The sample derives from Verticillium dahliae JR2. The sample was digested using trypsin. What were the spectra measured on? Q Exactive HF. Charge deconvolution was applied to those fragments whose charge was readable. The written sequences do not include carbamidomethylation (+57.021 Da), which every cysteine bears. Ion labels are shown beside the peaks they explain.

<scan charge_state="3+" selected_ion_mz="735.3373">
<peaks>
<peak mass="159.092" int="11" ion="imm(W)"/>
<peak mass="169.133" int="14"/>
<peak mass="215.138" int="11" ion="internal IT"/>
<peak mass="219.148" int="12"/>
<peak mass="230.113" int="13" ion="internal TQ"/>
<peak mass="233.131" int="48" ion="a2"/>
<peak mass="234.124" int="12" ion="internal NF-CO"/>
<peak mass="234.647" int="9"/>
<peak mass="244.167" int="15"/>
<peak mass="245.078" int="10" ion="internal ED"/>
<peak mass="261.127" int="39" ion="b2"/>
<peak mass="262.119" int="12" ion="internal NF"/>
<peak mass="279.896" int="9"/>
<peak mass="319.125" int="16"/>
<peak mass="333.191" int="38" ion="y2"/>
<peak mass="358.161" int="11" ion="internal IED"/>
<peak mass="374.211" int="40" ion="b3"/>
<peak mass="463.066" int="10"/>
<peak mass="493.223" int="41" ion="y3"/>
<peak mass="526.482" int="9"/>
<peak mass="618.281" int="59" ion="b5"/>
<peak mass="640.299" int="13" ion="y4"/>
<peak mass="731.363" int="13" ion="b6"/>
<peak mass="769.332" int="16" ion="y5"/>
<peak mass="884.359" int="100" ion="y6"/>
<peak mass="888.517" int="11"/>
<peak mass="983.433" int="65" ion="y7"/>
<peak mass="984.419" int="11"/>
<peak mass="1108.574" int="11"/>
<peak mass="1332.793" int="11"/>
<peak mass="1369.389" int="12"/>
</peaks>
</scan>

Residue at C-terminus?
K, lysine.

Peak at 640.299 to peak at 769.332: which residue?
That is a gap of 129.033, so it matches glutamate (E) (residue mass 129.043).

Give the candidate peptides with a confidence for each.
M[+15.9949]IIEDITQNFVDEFCWK
ID confidence: 0.99
Competing matches: n/a

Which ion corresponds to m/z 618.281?
For m/z 618.281, the assignment is b5: the first 5 residues (MIIED), charge 1+.

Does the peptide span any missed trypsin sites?
No missed cleavages.